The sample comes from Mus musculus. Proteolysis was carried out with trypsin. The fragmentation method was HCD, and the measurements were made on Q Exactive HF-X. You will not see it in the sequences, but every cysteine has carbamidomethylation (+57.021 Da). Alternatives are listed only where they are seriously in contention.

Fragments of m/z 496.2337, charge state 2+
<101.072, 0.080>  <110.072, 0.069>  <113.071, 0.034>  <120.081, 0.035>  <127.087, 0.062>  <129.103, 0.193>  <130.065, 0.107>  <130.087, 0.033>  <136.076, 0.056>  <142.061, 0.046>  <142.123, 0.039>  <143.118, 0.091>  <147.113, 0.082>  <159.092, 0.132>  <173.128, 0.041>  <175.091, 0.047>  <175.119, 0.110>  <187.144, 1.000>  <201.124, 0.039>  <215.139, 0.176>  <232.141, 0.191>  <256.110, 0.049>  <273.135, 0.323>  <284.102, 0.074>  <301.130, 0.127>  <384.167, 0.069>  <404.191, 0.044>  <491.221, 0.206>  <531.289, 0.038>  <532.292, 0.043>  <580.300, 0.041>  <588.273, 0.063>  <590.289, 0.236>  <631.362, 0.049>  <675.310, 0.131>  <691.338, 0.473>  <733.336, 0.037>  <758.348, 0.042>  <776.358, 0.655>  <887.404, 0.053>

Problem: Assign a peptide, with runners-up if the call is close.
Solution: NWTVSGDGR
ID confidence: 99%

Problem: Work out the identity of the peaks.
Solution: immonium W (159.09), y1 (175.12), y2 (232.14), a2 (273.14), b2-NH3 (284.10), b2 (301.13), b3-H2O (384.17), y4 (404.19), y5 (491.22), b5 (588.27), y6 (590.29), y7 (691.34)

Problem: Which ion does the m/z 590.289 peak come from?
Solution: m/z 590.289 is labelled y6, which refers to the last 6 residues (VSGDGR), charge 1+.

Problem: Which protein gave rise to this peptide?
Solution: Ubiquinol-cytochrome-c reductase complex assembly factor 3 (Uqcc3, Q8K2T4), residues 79 to 87.

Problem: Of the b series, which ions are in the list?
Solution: b2 and b5.